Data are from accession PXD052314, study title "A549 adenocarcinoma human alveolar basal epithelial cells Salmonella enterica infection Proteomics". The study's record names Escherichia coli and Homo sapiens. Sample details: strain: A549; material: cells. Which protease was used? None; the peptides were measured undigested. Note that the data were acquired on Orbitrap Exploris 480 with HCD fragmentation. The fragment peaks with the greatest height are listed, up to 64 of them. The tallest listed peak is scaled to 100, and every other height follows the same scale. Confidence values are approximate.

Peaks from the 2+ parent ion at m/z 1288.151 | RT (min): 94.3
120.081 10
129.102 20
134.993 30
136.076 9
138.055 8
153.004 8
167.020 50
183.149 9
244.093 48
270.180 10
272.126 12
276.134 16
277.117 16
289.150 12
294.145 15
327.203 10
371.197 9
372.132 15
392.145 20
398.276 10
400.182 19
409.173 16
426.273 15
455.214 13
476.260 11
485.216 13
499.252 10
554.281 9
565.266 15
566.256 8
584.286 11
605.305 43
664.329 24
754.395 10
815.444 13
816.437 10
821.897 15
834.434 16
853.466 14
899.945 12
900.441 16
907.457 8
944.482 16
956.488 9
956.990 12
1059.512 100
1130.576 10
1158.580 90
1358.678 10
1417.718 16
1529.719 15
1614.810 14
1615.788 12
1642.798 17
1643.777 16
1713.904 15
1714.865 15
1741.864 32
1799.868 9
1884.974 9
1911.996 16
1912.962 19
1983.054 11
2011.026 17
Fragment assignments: 294.145 -> y2, 409.173 -> y3, 565.266 -> y5, 664.329 -> y6, 834.434 -> y8, 1417.718 -> y14, 476.260 -> b4, 605.305 -> b5, 815.444 -> b7, 944.482 -> b8, 1059.512 -> b9, 1158.580 -> b10, 1529.719 -> b14, 1642.798 -> b15, 821.897 -> b15++, 1741.864 -> b16, 899.945 -> b17++, 1911.996 -> b18, 956.488 -> b18++, 2011.026 -> b19, 276.134 -> y2-H2O, 277.117 -> y2-NH3, 392.145 -> y3-NH3, 816.437 -> y8-H2O, 1614.810 -> y16-NH3, 244.093 -> int(DQ), 270.180 -> int(IVG), 272.126 -> int(GVD), 327.203 -> int(NIV), 372.132 -> int(PCGN), 400.182 -> int(GVDQ), 455.214 -> int(PIED), 485.216 -> int(PCGNI), 554.281 -> int(PIEDV), 584.286 -> int(PCGNIV), 120.081 -> imm(F), 136.076 -> imm(Y), 900.441 -> b17++ isotope, 956.990 -> b18++ isotope
First choice: GRYVEPIEDVPCGNIVGLVGVDQF
Probability: 0.99
Other contenders: n/a
Elemental formula: C115H179N29O36S | Calculated monoisotopic mass: 2574.2788 Da | Explained intensity: 69% | Cleavages seen: 14 of 23 | Precursor neutral mass: 2574.287 Da | Stretches of unproven order: G1-V4, P6-I7, P11-N14, G20-V21, Q23-F24